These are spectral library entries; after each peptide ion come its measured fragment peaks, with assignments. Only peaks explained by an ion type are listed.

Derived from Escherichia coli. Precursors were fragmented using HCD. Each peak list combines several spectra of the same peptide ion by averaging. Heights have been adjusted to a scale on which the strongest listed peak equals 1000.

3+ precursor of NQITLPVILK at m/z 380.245
<pre>
129.102=632 <y1-H2O>
130.087=531 <y1-NH3>
147.113=787 <y1>
187.144=128 <y3^2>
226.080=311 <b2-NH3>
243.109=1000 <b2>
260.197=639 <y2>
285.205=271 <y5^2>
356.193=414 <b3>
373.281=456 <y3>
439.230=411 <b4-H2O>
457.241=213 <b4>
472.349=380 <y4>
569.401=514 <y5>
</pre>
ID confidence: 99%

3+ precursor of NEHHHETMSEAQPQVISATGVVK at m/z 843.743
<pre>
200.103=39 <internal-AQ>
217.082=45 <internal-SE>
246.181=67 <y2>
288.119=57 <internal-SEA>
325.187=180 <internal-PQV>
381.152=48 <b3>
402.272=50 <y4>
434.179=48 <b7-H2O^2>
438.272=71 <internal-PQVI>
443.183=86 <b7^2>
499.699=35 <b8-H2O^2>
503.319=75 <y5>
508.704=71 <b8^2>
518.211=68 <b4>
541.316=67 <y11-NH3^2>
543.215=108 <b9-H2O^2>
549.830=359 <y11^2>
552.220=88 <b9^2>
574.356=74 <y6>
604.854=58 <y12-H2O^2>
607.736=187 <b10-H2O^2>
616.741=326 <b10^2>
643.256=60 <b11-H2O^2>
643.751=63 <b11-NH3^2>
652.260=389 <b11^2>
655.270=80 <b5>
661.390=290 <y7>
707.283=54 <b12-H2O^2>
707.780=62 <b12-NH3^2>
716.289=320 <b12^2>
774.472=390 <y8>
784.312=113 <b6>
820.334=32 <b14-NH3^2>
828.844=47 <b14^2>
867.350=38 <b7-H2O>
873.540=323 <y9>
878.380=30 <b15^2>
885.357=57 <b7>
984.576=42 <y10-NH3>
998.389=40 <b8-H2O>
1001.602=97 <y10>
1016.400=102 <b8>
1085.429=55 <b9-H2O>
1098.652=1000 <y11>
1209.685=58 <y12-NH3>
1214.465=34 <b10-H2O>
1226.709=33 <y12>
1232.474=97 <b10>
1303.513=211 <b11>
1403.579=42 <a12>
1414.552=46 <b12-NH3>
1431.572=384 <b12>
</pre>
ID confidence: 99%